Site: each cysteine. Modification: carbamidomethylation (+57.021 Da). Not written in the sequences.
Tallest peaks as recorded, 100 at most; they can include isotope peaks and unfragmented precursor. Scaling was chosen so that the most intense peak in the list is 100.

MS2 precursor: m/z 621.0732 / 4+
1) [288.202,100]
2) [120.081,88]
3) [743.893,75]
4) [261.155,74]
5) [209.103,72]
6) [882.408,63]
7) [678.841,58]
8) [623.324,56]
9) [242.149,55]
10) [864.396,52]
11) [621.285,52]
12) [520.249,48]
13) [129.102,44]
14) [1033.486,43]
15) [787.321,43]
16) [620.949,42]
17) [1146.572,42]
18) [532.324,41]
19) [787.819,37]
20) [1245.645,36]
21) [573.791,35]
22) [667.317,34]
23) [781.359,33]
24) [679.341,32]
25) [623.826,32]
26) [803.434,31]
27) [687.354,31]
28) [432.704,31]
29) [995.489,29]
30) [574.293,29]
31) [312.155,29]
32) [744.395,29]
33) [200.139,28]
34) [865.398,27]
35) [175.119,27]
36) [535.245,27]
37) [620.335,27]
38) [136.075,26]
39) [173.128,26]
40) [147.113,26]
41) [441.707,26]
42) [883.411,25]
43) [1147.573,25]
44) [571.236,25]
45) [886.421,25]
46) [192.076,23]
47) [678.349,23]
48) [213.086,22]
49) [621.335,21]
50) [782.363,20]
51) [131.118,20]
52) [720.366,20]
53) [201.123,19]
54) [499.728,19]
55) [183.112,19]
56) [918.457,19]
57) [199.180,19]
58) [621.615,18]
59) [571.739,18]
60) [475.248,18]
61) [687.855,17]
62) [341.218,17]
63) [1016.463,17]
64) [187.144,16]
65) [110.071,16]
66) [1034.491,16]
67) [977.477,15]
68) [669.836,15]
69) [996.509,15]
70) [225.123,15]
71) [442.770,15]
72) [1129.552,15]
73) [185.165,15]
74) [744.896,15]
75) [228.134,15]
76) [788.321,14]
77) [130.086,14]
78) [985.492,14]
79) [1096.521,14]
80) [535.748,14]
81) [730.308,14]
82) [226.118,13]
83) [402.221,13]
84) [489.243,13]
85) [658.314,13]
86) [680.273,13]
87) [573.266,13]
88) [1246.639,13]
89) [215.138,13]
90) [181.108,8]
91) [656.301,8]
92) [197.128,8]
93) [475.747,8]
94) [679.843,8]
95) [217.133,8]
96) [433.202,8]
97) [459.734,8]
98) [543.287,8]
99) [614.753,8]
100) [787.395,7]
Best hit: AHPDVFNTLLQVLDDGRLTDNK (secure, 99%)
Modifications: none | Formula: C108H173N31O36 | Backbone bonds with an ion: 14 of 21 | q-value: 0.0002 | Neutral mass: 2480.264 Da
Annotation: Imm-F = 120.081 | y13++ = 743.893 | y2 = 261.155 | b2 = 209.103 | b8 = 882.408 | y12-NH3++ = 678.841 | y11++ = 623.324 | internal-LQ = 242.149 | b8-H2O = 864.396 | b5 = 520.249 | y1-H2O = 129.102 | y9 = 1033.486 | y10 = 1146.572 | y11 = 1245.645 | y10++ = 573.791 | b6 = 667.317 | b7 = 781.359 | y12-NH3++ iso1 = 679.341 | y11++ iso1 = 623.826 | y7 = 803.434 | y12++ = 687.354 | b8-H2O++ = 432.704 | b9 = 995.489 | y10++ iso1 = 574.293 | internal-PDV = 312.155 | y13++ iso1 = 744.395 | internal-QV-CO = 200.139 | b8-H2O iso1 = 865.398 | y1 = 147.113 | b8++ = 441.707 | b8 iso1 = 883.411 | y10 iso1 = 1147.573 | y12-H2O++ = 678.349 | internal-PD = 213.086 | b7 iso1 = 782.363 | y8 = 918.457 | y12++ iso1 = 687.855 | internal-LQV = 341.218 | y9-NH3 = 1016.463 | internal-TL-CO = 187.144 | Imm-H = 110.071 | y9 iso1 = 1034.491 | b9-H2O = 977.477 | y10-NH3 = 1129.552 | y13++ iso2 = 744.896 | internal-QV = 228.134 | y1-NH3 = 130.086 | y7++ = 402.221 | b9-H2O++ = 489.243 | internal-PDVFN = 573.266 | y11 iso1 = 1246.639 | internal-TL = 215.138 | a2 = 181.108 | internal-TL-H2O = 197.128 | y12-NH3++ iso2 = 679.843 | b8-H2O++ iso1 = 433.202 | y8++ = 459.734

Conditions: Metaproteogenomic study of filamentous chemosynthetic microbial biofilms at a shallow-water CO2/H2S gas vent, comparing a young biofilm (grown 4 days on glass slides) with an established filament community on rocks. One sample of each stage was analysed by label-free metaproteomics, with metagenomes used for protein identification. Experimental condition: organism: microbial mat metagenome (Epsilon- and Gammaproteobacteria); material: filamentous microbial biofilm; setting: shallow-water marine gas vent, about 3 m depth; extract: total protein, Laemmli buffer and urea, in-gel trypsin digest; method: label-free nanoLC-MS/MS, C18, Q Exactive HF, data-dependent acquisition. Protein digestion was performed with trypsin.